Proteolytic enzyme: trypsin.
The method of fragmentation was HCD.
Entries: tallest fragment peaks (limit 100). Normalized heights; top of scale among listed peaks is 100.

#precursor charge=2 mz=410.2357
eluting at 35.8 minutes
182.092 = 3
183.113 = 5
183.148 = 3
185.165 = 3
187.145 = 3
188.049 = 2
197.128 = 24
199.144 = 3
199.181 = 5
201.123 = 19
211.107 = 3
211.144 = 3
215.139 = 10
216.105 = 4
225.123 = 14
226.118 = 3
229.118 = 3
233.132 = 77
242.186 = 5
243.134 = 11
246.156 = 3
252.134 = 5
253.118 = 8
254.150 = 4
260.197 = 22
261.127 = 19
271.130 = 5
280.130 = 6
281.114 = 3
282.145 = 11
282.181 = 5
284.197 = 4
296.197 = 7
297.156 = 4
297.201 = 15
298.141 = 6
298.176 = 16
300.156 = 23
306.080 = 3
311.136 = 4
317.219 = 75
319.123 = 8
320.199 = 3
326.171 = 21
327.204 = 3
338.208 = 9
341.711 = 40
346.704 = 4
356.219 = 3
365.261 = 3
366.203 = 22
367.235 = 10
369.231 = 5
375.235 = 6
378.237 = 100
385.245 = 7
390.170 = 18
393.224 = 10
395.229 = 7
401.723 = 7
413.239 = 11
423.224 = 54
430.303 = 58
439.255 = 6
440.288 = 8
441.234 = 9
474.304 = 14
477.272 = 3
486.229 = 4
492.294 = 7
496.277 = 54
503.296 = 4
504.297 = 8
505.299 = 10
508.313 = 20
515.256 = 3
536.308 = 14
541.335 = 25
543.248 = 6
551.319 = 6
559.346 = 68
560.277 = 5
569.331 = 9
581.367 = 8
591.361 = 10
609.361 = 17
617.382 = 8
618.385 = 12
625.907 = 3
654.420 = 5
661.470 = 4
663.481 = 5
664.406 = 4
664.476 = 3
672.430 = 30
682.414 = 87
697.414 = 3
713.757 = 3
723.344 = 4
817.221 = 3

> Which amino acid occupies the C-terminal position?
Lysine (K).

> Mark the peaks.
| m/z | ion |
|---|---|
| 378.24 | parent-CH4SO^2+ |
| 233.13 | a2 |
| 317.22 | y3 |
| 559.35 | y5 |
| 430.30 | y4 |
| 496.28 | b5-CH4SO |
| 672.43 | y6 |
| 541.34 | y5-H2O |
| 197.13 | b2-CH4SO |
| 300.16 | int(EIG) |
| 260.20 | y2 |
| 326.17 | b3-CH4SO |
| 261.13 | b2 |
| 390.17 | b3 |
| 609.36 | b6-CH4SO |
| 282.15 | int(EIG-H2O) |
| 413.24 | int(LEIG) |
| 338.21 | int(LEI-H2O) |
| 401.72 | parent-NH3^2+ |
| 439.26 | b4-CH4SO |
| 560.28 | b5 |
| 654.42 | y6-H2O |
| 242.19 | y2-H2O |
| 284.20 | int(IGI) |
| 356.22 | int(LEI) |

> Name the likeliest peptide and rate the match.
M[Oxidation]LEIGIK [secure]

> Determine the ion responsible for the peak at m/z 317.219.
m/z 317.219 is assigned as y3, that is, the last 3 residues (GIK), charge 1+.

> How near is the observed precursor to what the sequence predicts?
Error in ppm: -0.4 (calculated m/z 410.2359).